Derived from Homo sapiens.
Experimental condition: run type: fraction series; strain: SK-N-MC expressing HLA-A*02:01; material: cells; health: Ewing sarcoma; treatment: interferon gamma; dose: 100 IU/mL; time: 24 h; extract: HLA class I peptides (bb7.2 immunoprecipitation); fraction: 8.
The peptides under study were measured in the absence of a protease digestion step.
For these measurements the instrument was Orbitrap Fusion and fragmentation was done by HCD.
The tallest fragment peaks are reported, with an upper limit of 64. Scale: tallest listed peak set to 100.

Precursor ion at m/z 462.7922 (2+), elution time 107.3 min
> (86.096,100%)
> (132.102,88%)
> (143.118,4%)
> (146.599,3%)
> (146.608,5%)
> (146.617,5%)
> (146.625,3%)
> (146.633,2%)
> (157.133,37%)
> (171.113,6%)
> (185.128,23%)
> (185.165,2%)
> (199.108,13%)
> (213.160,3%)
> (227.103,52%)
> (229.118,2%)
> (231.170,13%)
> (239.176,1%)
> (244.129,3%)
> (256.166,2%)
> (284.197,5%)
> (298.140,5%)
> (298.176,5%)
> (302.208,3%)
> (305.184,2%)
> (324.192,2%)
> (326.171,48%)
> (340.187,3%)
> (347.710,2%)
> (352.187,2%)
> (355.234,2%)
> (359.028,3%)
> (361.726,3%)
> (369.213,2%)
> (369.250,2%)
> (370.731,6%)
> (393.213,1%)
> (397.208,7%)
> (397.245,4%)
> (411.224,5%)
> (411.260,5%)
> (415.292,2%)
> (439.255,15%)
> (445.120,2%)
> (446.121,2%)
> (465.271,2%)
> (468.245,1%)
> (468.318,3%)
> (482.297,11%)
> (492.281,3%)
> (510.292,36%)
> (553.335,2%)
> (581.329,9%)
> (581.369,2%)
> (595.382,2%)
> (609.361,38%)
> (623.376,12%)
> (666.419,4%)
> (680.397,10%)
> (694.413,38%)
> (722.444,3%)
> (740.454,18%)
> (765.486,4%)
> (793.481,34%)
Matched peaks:
y1 +I: 132.10
y2 +V: 231.17
y3 +A: 302.21
y4 +L: 415.29
y7 +PEV: 740.45
b2 +AL: 185.13
b4 +PE: 411.22
b5 +V: 510.29
b6 +L: 623.38
b7 +A: 694.41
b8 +V: 793.48
y2-H2O: 213.16
y3-H2O: 284.20
y7-H2O: 722.44
b4-H2O: 393.21
b5-H2O: 492.28
a2: 157.13
a5: 482.30
a6: 595.38
a7: 666.42
a8: 765.49
AV-CO internal: 143.12
AV internal: 171.11
PE-CO internal: 199.11
PE internal: 227.10
EV internal: 229.12
PEV internal: 326.17
LPE internal: 340.19
LPEV internal: 439.26
PEVLAV internal: 609.36
immonium L/I: 86.10
Sequences that fit:
1. ALPEVLAVI (very strong)
Chemical formula: C44H77N9O12 | Intensity explained: 85% | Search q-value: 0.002 | Protein match: RNA cytidine acetyltransferase (NAT10, Q9H0A0) | Precursor neutral mass: 923.570 Da